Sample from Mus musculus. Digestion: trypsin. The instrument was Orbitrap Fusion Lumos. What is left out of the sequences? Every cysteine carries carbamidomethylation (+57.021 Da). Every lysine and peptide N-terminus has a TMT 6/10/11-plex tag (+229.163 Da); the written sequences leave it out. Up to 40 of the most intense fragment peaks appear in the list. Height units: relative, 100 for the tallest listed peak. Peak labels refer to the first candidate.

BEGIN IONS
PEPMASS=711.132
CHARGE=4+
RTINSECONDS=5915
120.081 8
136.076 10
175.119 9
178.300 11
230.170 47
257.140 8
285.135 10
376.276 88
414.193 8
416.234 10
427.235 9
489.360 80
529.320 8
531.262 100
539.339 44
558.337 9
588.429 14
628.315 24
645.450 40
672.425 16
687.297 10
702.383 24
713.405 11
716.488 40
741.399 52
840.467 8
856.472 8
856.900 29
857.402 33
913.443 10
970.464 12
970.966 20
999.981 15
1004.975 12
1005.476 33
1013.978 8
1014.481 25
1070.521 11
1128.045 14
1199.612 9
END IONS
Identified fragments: y1 +K = 376.276 | y2 +L = 489.360 | y3 +V = 588.429 | y4 +G = 645.450 | y5 +A = 716.488 | b2 +GE = 416.234 | b3 +D = 531.262 | b4 +P = 628.315 | b5 +L = 741.399 | b6 +V = 840.467 | b8 +DD = 1070.521 | b13(2+) = 856.900 | b14(2+) +I = 913.443 | b15(2+) +N = 970.464 | b16(2+) +S = 1013.978 | b16-18(2+) = 1004.975 | b16-17(2+) = 1005.476 | a5 = 713.405 | intact tag = 230.170 | b13(2+) iso1 = 857.402 | b15(2+) iso1 = 970.966
Suggested sequence: GEDPLVDDQNERDINSVAGVLK
Match confidence: 0.99
Modified residues: only the fixed ones; Monoisotopic mass: 2840.4922 Da; Matched intensity: 73%; Bonds covered: 15 of 21; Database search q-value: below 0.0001; Protein match: SLIT-ROBO Rho GTPase-activating protein 3 (Srgap3, Q812A2); Residues: 560-581; Order not shown by the fragments: G1-E2, Q9-D13